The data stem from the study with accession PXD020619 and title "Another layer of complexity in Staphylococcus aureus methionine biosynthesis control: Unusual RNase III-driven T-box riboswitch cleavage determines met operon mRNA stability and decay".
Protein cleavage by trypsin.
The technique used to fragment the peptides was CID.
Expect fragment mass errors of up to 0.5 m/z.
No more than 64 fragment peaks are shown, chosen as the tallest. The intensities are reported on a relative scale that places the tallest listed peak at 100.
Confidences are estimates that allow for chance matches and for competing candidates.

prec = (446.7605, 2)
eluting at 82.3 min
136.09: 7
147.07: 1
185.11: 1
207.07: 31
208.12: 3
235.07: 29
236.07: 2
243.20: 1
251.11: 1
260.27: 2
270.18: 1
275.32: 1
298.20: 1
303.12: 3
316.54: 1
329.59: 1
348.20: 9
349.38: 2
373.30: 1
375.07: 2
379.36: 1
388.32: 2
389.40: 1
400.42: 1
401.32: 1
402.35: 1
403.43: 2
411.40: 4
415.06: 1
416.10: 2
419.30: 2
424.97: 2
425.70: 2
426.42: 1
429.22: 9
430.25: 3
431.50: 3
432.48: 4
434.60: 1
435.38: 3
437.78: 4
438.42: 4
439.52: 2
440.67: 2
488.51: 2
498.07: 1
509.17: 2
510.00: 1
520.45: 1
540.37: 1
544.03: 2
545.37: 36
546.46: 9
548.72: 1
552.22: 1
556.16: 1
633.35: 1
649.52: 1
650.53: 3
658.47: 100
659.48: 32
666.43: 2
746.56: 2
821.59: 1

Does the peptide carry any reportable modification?
No, none to report.

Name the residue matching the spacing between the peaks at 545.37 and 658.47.
The observed gap, 113.10, agrees with the residue mass of leucine or isoleucine (L/I), 113.08.

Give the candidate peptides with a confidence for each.
AYIGDILK
Match confidence: 99%
Lower-ranked matches: none

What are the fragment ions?
- 658.47: y6
- 545.37: y5
- 659.48: y6 iso1
- 207.07: a2
- 235.07: b2
- 348.20: b3
- 546.46: y5 iso1
- 136.09: immonium Y
- 437.78: parent-H2O 2+
- 411.40: y7 2+

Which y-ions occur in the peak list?
y5, y6 and y7.

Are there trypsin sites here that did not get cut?
No missed sites.

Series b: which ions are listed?
b2 and b3.